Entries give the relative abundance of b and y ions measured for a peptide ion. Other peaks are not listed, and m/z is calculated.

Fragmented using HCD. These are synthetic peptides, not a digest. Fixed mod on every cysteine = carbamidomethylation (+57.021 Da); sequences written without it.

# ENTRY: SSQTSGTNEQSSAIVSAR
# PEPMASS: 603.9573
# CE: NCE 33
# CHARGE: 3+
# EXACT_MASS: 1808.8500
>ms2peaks
175.07 [14] [b(2)], 175.12 [34] [y(1)], 246.16 [8] [y(2)], 303.13 [5] [b(3)], 333.19 [43] [y(3)], 404.18 [8] [b(4)], 432.26 [100] [y(4)], 491.21 [7] [b(5)]
545.34 [70] [y(5)], 616.38 [55] [y(6)], 660.33 [16] [y(13)(2+)], 703.41 [51] [y(7)], 790.44 [93] [y(8)], 918.50 [14] [y(9)], 1047.54 [6] [y(10)]

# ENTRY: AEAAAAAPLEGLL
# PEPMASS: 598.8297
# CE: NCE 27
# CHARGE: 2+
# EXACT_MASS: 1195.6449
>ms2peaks
132.10 [28] [y(1)], 201.09 [26] [b(2)], 245.19 [14] [y(2)], 272.12 [30] [b(3)], 302.21 [5] [y(3)], 343.16 [26] [b(4)], 414.20 [33] [b(5)], 431.25 [8] [y(4)]
485.24 [62] [b(6)], 544.33 [1] [y(5)], 556.27 [63] [b(7)], 641.39 [100] [y(6)], 653.33 [4] [b(8)], 712.42 [39] [y(7)], 766.41 [7] [b(9)], 783.46 [4] [y(8)]
854.50 [3] [y(9)], 895.45 [6] [b(10)], 925.54 [2] [y(10)], 952.47 [57] [b(11)], 1065.56 [9] [b(12)]

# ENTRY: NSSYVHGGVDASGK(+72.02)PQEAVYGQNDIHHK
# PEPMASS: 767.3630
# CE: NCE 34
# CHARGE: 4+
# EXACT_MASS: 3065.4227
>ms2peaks
147.11 [8] [y(1)], 202.08 [20] [b(2)], 284.17 [27] [y(2)], 421.23 [26] [y(3)], 474.74 [5] [y(8)(2+)], 534.31 [15] [y(4)], 544.24 [2] [b(11)(2+)], 545.93 [17] [y(14)(3+)]
551.25 [2] [b(5)], 556.27 [11] [y(9)(2+)], 605.80 [3] [y(10)(2+)], 641.32 [6] [y(11)(2+)], 649.34 [4] [y(5)], 688.30 [13] [b(6)], 705.84 [10] [y(12)(2+)], 763.38 [16] [y(6)]
769.87 [7] [y(13)(2+)], 802.35 [13] [b(8)], 818.40 [100] [y(14)(2+)], 891.44 [4] [y(7)], 901.42 [10] [b(9)], 918.46 [5] [y(15)(2+)], 946.97 [5] [y(16)(2+)], 948.46 [52] [y(8)]
1016.44 [18] [b(10)], 1087.48 [13] [b(11)], 1111.53 [78] [y(9)], 1174.51 [7] [b(12)], 1210.60 [28] [y(10)], 1231.53 [37] [b(13)], 1281.63 [22] [y(11)], 1410.68 [19] [y(12)]
1431.65 [14] [b(14)], 1635.79 [11] [y(14)]

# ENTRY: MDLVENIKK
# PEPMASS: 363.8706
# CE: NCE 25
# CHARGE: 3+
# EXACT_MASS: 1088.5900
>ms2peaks
147.11 [19] [y(1)], 247.07 [28] [b(2)], 251.67 [3] [y(4)(2+)], 275.21 [20] [y(2)], 316.19 [5] [y(5)(2+)], 360.16 [9] [b(3)], 365.73 [43] [y(6)(2+)], 388.29 [10] [y(3)]
422.27 [41] [y(7)(2+)], 459.23 [2] [b(4)], 479.78 [59] [y(8)(2+)], 502.33 [28] [y(4)], 631.38 [98] [y(5)], 730.45 [100] [y(6)]

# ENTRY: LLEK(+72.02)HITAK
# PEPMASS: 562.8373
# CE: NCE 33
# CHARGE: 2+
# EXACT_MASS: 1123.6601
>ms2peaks
147.11 [26] [y(1)], 218.15 [21] [y(2)], 227.18 [28] [b(2)], 319.20 [27] [y(3)], 356.22 [6] [b(3)], 385.23 [7] [y(6)(2+)], 432.28 [18] [y(4)], 449.75 [15] [y(7)(2+)]
506.30 [46] [y(8)(2+)], 569.34 [40] [y(5)], 693.39 [21] [b(5)], 769.46 [38] [y(6)], 806.48 [6] [b(6)], 898.50 [100] [y(7)], 1011.58 [23] [y(8)]

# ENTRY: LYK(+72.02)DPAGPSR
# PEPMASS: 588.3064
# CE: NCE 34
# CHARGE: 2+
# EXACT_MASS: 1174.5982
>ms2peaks
175.12 [53] [y(1)], 277.15 [4] [b(2)], 292.66 [3] [y(6)(2+)], 345.18 [1] [b(5)(2+)], 359.20 [3] [y(3)], 416.23 [7] [y(4)], 450.23 [2] [y(8)(2+)], 477.27 [6] [b(3)]
487.26 [4] [y(5)], 531.76 [3] [y(9)(2+)], 584.32 [100] [y(6)], 689.35 [3] [b(5)], 699.34 [21] [y(7)], 899.46 [37] [y(8)], 1001.49 [1] [b(9)], 1062.52 [3] [y(9)]